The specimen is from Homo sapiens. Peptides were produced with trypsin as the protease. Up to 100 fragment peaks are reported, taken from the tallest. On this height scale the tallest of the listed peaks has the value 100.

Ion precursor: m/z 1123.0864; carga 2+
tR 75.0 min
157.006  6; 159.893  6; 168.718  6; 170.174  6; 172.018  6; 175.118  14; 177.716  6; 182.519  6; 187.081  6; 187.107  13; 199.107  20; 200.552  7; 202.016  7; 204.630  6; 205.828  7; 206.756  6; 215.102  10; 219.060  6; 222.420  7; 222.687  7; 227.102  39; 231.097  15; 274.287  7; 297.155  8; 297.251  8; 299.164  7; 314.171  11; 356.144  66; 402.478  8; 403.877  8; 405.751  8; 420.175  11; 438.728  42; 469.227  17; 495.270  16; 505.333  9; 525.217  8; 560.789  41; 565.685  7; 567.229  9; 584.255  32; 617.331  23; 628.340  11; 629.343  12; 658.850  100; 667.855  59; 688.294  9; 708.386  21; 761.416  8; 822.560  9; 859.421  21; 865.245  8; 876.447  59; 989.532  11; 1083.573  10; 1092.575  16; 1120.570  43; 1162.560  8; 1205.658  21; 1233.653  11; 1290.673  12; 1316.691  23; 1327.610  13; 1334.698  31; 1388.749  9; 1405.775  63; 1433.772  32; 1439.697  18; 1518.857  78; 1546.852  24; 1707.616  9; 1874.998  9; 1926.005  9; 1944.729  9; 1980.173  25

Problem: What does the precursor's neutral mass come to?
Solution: M = (m/z − 1.00728) × 2 = 2244.158 Da.

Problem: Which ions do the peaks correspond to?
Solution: {"231.10": "y_2 +DP", "761.42": "b_4", "876.45": "b_5 +D", "989.53": "b_6 +I", "1120.57": "b_7 +M", "1233.65": "b_8 +I", "617.33": "b_8 2+", "1334.70": "b_9 +T", "667.86": "b_9 2+", "1433.77": "b_10 +V", "1546.85": "b_11 +I", "584.26": "y_5-H2O", "859.42": "b_5-NH3", "1316.69": "b_9-H2O", "658.85": "b_9-H2O 2+", "708.39": "b_10-H2O 2+", "1092.58": "a_7", "1205.66": "a_8", "1405.78": "a_10", "1518.86": "a_11", "356.14": "internal PEE", "469.23": "internal IPEE"}

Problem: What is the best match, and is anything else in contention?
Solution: (tmtpro)-RGNEDIMITVIPEEIDP
Confidence: 0.99

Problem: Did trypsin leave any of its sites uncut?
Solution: The sequence shows 1: after R1.